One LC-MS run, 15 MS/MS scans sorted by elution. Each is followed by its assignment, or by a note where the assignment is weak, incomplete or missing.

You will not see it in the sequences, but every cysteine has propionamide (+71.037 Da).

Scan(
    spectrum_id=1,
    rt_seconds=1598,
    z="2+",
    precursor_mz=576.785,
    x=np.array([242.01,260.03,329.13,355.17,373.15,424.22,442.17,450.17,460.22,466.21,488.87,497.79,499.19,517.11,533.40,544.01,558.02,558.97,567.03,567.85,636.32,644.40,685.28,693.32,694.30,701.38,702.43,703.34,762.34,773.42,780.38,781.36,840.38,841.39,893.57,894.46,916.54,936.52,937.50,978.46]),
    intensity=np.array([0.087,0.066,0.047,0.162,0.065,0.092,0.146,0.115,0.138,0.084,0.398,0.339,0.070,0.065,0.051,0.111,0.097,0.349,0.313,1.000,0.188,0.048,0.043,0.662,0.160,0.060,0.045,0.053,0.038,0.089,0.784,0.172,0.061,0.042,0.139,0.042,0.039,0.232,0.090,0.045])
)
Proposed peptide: SATLSGGEFQR - 99%
Mods: none
Formula: C48H77N15O18
Share of listed intensity explained: 74%
Cleavages seen: 8 of 10
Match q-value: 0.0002
Peak identities:
ion	m/z
b3-H2O	242.01
b3	260.03
b4-H2O	355.17
b4	373.15
b5-H2O	442.17
y3	450.17
b5	460.22
y9-H2O^2	488.87
y9^2	497.79
b6-H2O	499.19
b6	517.11
y10^2	533.40
prec-H2O^2	567.85
y5	636.32
b8-H2O	685.28
y6	693.32
y6 isotope	694.30
b8	703.34
y7-H2O	762.34
y7	780.38
y7 isotope	781.36
y8	893.57
y8 isotope	894.46
b10	978.46

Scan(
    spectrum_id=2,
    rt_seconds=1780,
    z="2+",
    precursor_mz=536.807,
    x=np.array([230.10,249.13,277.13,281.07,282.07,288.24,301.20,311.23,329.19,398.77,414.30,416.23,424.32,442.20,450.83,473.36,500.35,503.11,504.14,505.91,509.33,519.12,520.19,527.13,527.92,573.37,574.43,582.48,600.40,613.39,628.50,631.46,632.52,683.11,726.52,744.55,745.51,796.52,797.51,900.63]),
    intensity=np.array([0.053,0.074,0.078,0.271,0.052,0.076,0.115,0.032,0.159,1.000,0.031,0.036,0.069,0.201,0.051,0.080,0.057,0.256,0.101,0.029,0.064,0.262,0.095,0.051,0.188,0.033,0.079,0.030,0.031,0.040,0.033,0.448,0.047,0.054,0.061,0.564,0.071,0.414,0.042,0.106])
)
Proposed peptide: TAGVIGTGAIGR - 99%
Mods: none
Formula: C45H81N15O15
Share of listed intensity explained: 41%
Cleavages seen: 7 of 11
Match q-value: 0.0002
Peak identities:
ion	m/z
b3	230.10
a4	301.20
b4-H2O	311.23
b4	329.19
a5	414.30
y4	416.23
b5-H2O	424.32
y10^2	450.83
y5	473.36
prec-H2O^2	527.92
y6	574.43
b7-H2O	582.48
b7	600.40
y7-H2O	613.39
y7	631.46
y7 isotope	632.52
y8-H2O	726.52
y8	744.55
y8 isotope	745.51
y10	900.63

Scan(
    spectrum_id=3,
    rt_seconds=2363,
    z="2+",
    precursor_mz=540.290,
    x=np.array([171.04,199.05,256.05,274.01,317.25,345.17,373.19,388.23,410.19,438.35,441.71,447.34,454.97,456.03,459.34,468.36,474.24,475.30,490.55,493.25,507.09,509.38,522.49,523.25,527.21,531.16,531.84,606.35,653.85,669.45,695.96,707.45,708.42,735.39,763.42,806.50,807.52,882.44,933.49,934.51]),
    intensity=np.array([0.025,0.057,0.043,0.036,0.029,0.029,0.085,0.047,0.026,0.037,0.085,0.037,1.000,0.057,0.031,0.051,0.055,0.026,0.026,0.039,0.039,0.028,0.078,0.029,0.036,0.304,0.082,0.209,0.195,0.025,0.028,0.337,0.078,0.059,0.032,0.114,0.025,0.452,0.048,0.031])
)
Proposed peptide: GSEVTAFAGIK - 99%
Mods: none
Formula: C48H78N12O16
Share of listed intensity explained: 41%
Cleavages seen: 7 of 10
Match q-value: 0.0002
Peak identities:
ion	m/z
b3-H2O	256.05
b3	274.01
y3	317.25
a4	345.17
b4	373.19
y4	388.23
y9^2	468.36
b5	474.24
b6-H2O	527.21
prec-H2O^2	531.16
y6	606.35
y7	707.45
y7 isotope	708.42
a8	735.39
b8	763.42
y8	806.50
y8 isotope	807.52
b10	933.49
b10 isotope	934.51

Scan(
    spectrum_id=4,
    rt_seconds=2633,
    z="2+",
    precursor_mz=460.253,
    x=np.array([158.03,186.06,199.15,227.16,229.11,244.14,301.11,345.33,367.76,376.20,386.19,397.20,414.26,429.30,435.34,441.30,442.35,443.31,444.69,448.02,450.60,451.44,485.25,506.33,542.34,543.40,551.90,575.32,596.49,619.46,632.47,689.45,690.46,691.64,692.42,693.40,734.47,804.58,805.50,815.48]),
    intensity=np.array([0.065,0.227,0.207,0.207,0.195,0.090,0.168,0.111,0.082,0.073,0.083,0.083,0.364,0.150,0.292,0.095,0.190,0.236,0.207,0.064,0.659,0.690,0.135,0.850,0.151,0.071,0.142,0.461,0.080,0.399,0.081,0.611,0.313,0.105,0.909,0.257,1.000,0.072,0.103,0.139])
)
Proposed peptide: NADIAFLR - 99%
Mods: none
Formula: C41H66N12O12
Share of listed intensity explained: 44%
Cleavages seen: 6 of 7
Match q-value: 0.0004
Peak identities:
ion	m/z
b2	186.06
b3	301.11
y6^2	367.76
a4	386.19
b4-NH3	397.20
b4	414.26
y3	435.34
prec-H2O^2	451.44
b5	485.25
y4	506.33
y5	619.46
b6	632.47
y6	734.47
y7	805.50

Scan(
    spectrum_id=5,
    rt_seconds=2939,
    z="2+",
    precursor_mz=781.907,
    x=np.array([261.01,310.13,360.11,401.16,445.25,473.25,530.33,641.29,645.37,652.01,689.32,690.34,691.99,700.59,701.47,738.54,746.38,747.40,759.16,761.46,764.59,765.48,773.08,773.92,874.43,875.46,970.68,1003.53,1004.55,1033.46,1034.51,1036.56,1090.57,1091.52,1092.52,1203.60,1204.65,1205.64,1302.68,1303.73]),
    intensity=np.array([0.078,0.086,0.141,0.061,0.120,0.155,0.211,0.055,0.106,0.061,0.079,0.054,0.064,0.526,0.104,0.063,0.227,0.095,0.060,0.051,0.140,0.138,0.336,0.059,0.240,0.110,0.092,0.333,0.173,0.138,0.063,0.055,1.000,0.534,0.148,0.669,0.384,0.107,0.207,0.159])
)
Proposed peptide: YPVLSEQTDEIIR - 99%
Mods: none
Formula: C69H111N17O24
Share of listed intensity explained: 83%
Cleavages seen: 10 of 12
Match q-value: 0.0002
Peak identities:
ion	m/z
b2	261.01
b3	360.11
y3	401.16
a4	445.25
b4	473.25
y4	530.33
y5	645.37
y11^2	652.01
b6	689.32
y12^2	700.59
y6	746.38
y6 isotope	747.40
prec-H2O^2	773.08
y7	874.43
y7 isotope	875.46
y8	1003.53
y8 isotope	1004.55
b9	1033.46
b9 isotope	1034.51
y9	1090.57
y9 isotope	1091.52
y10	1203.60
y10 isotope	1204.65
y11	1302.68
y11 isotope	1303.73

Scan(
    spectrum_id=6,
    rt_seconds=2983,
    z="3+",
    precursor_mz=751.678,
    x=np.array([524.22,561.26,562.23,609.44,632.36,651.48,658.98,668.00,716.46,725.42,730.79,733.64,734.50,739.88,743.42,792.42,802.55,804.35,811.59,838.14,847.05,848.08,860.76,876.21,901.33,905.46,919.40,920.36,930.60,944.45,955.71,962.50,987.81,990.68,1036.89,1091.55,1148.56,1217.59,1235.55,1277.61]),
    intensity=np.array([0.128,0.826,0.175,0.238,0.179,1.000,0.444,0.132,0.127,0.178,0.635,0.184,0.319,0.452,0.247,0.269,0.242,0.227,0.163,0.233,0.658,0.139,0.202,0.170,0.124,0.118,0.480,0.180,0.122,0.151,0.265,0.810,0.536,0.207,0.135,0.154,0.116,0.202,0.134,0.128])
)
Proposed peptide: YPLVDGQGNFGSVDGDAPAAM[Oxidation]R - 90%
Mods: oxidation on M21
Formula: C96H145N27O34S
Share of listed intensity explained: 47%
Cleavages seen: 8 of 21
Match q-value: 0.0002
Peak identities:
ion	m/z
y5	561.26
y5 isotope	562.23
b12-H2O^2	609.44
y6	632.36
b13-H2O^2	658.98
b13^2	668.00
b14-H2O^2	716.46
b14^2	725.42
b16-H2O^2 or a8	802.55
y8	804.35
b16^2	811.59
b17-H2O^2	838.14
b17^2	847.05
y9-H2O	901.33
y9	919.40
y9 isotope	920.36
b9	944.45
b10	1091.55
b11	1148.56
b12-H2O	1217.59
b12	1235.55

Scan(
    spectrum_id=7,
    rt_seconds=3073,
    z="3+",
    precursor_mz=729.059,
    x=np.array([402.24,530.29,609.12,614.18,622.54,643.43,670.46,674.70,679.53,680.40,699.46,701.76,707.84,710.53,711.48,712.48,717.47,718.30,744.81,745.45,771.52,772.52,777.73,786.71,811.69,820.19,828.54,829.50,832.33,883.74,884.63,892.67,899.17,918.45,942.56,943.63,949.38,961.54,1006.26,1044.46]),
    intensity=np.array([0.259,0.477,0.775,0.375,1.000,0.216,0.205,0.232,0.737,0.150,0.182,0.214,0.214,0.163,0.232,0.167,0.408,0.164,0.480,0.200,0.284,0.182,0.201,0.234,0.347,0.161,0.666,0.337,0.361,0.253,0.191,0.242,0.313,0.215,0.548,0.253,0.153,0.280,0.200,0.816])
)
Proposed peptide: AKAETITINPDLM[Oxidation]QLQLNR - 99%
Mods: oxidation on M13
Formula: C93H161N27O31S
Share of listed intensity explained: 45%
Cleavages seen: 9 of 18
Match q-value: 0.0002
Peak identities:
ion	m/z
y3	402.24
y4	530.29
y10^2	622.54
y5	643.43
y11-H2O^2	670.46
y11^2	679.53
b13^2	707.84
y6	771.52
y6 isotope	772.52
y13^2	786.71
b8 or b15^2	828.54
b16^2	892.67
y7	918.45
b9	942.56
b9 isotope	943.63
b18^2	1006.26

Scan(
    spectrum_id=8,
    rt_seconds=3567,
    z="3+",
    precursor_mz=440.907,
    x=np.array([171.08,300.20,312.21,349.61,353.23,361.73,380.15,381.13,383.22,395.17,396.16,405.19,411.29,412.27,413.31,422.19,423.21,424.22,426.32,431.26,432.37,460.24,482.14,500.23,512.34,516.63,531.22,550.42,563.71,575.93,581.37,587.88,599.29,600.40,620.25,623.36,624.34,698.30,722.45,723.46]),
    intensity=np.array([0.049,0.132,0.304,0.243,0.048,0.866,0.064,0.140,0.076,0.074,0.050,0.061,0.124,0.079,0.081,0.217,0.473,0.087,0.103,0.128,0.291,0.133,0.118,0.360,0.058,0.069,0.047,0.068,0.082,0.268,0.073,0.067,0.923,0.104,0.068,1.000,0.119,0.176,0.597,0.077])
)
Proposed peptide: GLEEAVVYEALK - 99%
Mods: none
Formula: C60H97N13O20
Share of listed intensity explained: 76%
Cleavages seen: 8 of 11
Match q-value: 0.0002
Peak identities:
ion	m/z
b2	171.08
b3	300.20
y5^2	312.21
b7^2	349.61
y6^2	361.73
y7^2	411.29
b8-H2O^2	422.19
b8^2	431.26
y4	460.24
b5-H2O	482.14
b5	500.23
b10^2	531.22
y10^2	575.93
b6-H2O	581.37
b11^2	587.88
b6	599.29
b6 isotope	600.40
y5	623.36
y5 isotope	624.34
b7	698.30
y6	722.45
y6 isotope	723.46

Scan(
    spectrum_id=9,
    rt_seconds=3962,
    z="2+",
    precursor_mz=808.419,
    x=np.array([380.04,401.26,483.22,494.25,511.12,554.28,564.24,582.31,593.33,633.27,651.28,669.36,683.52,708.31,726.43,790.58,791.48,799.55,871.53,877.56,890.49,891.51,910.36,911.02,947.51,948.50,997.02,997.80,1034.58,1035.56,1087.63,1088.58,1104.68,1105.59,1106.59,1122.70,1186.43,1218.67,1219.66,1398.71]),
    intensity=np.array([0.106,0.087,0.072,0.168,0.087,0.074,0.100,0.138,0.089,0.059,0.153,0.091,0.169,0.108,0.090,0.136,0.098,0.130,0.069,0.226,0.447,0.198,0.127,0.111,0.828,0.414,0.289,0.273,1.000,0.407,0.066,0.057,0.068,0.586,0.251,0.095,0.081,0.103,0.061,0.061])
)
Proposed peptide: YSFLASGPSLVFEAK - 99%
Mods: none
Formula: C77H114N16O22
Share of listed intensity explained: 81%
Cleavages seen: 10 of 14
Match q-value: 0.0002
Peak identities:
ion	m/z
b3-H2O	380.04
a4	483.22
y4	494.25
b4	511.12
a5	554.28
b5-H2O	564.24
b5	582.31
y5	593.33
b6-H2O	651.28
b6	669.36
y13^2	683.52
b7-H2O	708.31
b7	726.43
prec-H2O^2	799.55
y8	890.49
y8 isotope	891.51
b9	910.36
y9	947.51
y9 isotope	948.50
y10	1034.58
y10 isotope	1035.56
y11-H2O	1087.63
b11-H2O	1104.68
y11	1105.59
y11 isotope	1106.59
b11	1122.70
y12	1218.67
y12 isotope	1219.66
b13	1398.71

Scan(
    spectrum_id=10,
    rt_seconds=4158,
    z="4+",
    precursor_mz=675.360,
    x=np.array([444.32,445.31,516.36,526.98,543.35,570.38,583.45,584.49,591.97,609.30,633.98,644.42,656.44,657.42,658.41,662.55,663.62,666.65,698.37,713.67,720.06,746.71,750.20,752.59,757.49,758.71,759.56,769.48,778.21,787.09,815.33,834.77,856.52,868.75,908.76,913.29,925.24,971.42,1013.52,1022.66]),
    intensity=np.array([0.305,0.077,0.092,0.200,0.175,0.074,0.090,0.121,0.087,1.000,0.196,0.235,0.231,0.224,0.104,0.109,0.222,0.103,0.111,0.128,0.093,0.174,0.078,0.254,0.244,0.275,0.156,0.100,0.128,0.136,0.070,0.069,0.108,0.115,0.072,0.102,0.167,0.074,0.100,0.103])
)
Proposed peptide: GHLAYNINGEIYNLIDNQLVPVTK - 90%
Mods: none
Formula: C122H192N32O37
Share of listed intensity explained: 22%
Cleavages seen: 8 of 23
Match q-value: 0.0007
Peak identities:
ion	m/z
y4	444.32
y4 isotope	445.31
y5	543.35
b11^2	591.97
y6 or b6	656.44
y13-H2O^2	750.20
b7	769.48
b14^2	787.09
y14^2	815.33
y16^2	908.76
y9	1013.52

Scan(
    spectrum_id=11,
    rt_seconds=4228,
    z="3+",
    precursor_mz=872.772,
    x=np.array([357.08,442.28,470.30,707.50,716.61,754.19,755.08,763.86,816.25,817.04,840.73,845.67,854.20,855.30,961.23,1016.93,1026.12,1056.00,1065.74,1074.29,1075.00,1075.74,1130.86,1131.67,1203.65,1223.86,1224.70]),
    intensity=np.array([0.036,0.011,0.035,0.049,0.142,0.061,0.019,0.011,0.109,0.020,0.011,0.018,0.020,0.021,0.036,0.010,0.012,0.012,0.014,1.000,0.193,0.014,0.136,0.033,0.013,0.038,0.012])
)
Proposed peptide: GIWLPECGYLPGDDDILKENGIK - 90%
Mods: only the fixed ones
Formula: C118H182N28O37S
Share of listed intensity explained: 79%
Cleavages seen: 5 of 22
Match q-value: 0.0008
Peak identities:
ion	m/z
b3	357.08
b4	470.30
y13^2	707.50
y19^3	716.61
y20^3	754.19
y21^3	816.25
y17^2	961.23
y19^2	1074.29
y20^2	1130.86
b10	1203.65
y21^2	1223.86

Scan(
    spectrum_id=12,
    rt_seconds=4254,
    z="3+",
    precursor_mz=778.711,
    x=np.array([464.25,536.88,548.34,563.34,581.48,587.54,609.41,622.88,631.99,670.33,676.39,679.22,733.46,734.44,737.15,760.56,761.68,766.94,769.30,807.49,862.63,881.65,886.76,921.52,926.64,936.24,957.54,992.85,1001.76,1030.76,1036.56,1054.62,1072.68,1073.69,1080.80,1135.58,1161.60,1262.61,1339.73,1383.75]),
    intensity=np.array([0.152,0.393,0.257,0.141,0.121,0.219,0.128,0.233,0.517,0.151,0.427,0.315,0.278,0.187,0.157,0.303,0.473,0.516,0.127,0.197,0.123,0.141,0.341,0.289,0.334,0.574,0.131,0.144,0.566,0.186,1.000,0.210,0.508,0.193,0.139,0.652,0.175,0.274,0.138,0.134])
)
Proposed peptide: HGQSIDTSMGFTPLEGLVMGTR - 90%
Mods: none
Formula: C99H160N28O33S2
Share of listed intensity explained: 51%
Cleavages seen: 9 of 21
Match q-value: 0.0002
Peak identities:
ion	m/z
y4	464.25
y10^2	536.88
y5	563.34
b11^2	581.48
y11^2	587.54
b12-H2O^2	622.88
b12^2	631.99
y6	676.39
y7	733.46
b14^2	737.15
y8	862.63
b17^2	886.76
b18^2	936.24
b9 or y9-H2O	957.54
b19^2	1001.76
y10-H2O	1054.62
y10	1072.68
y10 isotope	1073.69
b21^2	1080.80
b11	1161.60
b12	1262.61

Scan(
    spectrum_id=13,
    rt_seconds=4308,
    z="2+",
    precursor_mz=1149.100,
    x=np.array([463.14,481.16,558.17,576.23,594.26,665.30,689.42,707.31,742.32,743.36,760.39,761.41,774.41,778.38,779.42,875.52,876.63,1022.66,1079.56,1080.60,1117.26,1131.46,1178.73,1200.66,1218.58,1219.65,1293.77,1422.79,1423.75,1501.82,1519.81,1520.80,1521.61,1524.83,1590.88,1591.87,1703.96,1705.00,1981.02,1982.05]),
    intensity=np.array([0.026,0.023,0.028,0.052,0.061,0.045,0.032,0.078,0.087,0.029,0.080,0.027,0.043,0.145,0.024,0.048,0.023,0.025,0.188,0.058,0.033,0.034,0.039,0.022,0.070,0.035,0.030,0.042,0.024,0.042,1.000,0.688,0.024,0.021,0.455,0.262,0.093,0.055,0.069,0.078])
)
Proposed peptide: STYEIIAPEDVGFTGTSLVLGK - 99%
Mods: none
Formula: C104H165N23O35
Share of listed intensity explained: 87%
Cleavages seen: 10 of 21
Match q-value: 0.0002
Peak identities:
ion	m/z
b4-H2O	463.14
b4	481.16
b5-H2O	576.23
b5	594.26
b6-H2O	689.42
b6	707.31
y8	774.41
b7	778.38
b7 isotope	779.42
y10	1022.66
y11	1079.56
y11 isotope	1080.60
y12	1178.73
b11-H2O	1200.66
b11	1218.58
b11 isotope	1219.65
y13	1293.77
y15-H2O	1501.82
y15	1519.81
y15 isotope	1520.80
y16	1590.88
y16 isotope	1591.87
y17	1703.96
y17 isotope	1705.00
b19	1981.02
b19 isotope	1982.05

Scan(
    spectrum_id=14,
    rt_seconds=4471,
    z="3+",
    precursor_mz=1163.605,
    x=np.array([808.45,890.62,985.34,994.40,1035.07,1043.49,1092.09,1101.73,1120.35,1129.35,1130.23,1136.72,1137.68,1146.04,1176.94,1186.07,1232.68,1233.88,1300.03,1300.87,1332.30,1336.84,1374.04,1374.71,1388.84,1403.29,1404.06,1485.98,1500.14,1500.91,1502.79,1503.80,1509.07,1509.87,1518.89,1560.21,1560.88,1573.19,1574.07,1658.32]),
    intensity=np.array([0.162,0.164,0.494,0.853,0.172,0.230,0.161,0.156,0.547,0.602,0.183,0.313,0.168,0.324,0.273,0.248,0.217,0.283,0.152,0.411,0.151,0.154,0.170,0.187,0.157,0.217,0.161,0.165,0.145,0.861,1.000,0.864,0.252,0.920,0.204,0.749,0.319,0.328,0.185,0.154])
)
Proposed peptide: NIVFSGAETSILGNVPTATDLGGGPTEFGTLTPVR - 60% or anything else - 40%
Peak identities:
ion	m/z
y8	890.62
b20^2 or y20^2	994.40
y21^2	1043.49
y10	1120.35
y23^2	1129.35
b24^2	1136.72
y24^2	1186.07
b12	1232.68
b27^2	1300.03
b28^2	1374.04
y14	1388.84
b15	1502.79
b15 isotope	1503.80
b31^2	1509.07
b32^2	1560.21
b34^2	1658.32

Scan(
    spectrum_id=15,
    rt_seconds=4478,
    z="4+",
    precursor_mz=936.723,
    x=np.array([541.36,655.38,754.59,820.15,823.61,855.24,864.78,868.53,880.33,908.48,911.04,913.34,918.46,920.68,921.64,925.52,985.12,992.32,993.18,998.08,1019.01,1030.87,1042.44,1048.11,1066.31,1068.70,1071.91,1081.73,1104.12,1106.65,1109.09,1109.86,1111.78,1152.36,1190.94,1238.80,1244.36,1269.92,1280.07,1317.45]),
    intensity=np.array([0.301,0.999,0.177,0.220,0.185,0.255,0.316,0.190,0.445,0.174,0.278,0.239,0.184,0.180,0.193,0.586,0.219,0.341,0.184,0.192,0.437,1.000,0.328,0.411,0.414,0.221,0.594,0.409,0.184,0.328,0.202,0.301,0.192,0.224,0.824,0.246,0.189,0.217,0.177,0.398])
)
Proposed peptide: ASFLLASTSEVYGDPLVHPQIEDYWGNVNPIGVR - 90%
Mods: none
Formula: C171H255N43O52
Share of listed intensity explained: 43%
Cleavages seen: 11 of 33
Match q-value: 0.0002
Peak identities:
ion	m/z
y5	541.36
y6	655.38
y7	754.59
y8	868.53
y23^3 or y15^2	880.33
y9-NH3	908.48
y24^3	913.34
y9	925.52
y27^3	1019.01
y28^3 or b20-H2O^2	1048.11
y29^3	1071.91
b11	1106.65
y10	1111.78
y20^2	1152.36
b24^2	1317.45

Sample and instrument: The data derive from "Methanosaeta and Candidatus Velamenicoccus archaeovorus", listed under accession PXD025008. Recorded for this sample: run type: fraction series; organism: Methanosaeta and Candidatus Velamenicoccus archaeovorus (enrichment culture); material: cells; medium: methanogenic medium with limonene as carbon source; extract: 10 000 S pellet (10kS cells); fraction: gel slice 02. The digest was prepared with trypsin. Instrument: LTQ Orbitrap Velos; fragmentation: CID. Low-resolution MS/MS; allow 0.5 m/z on fragment masses.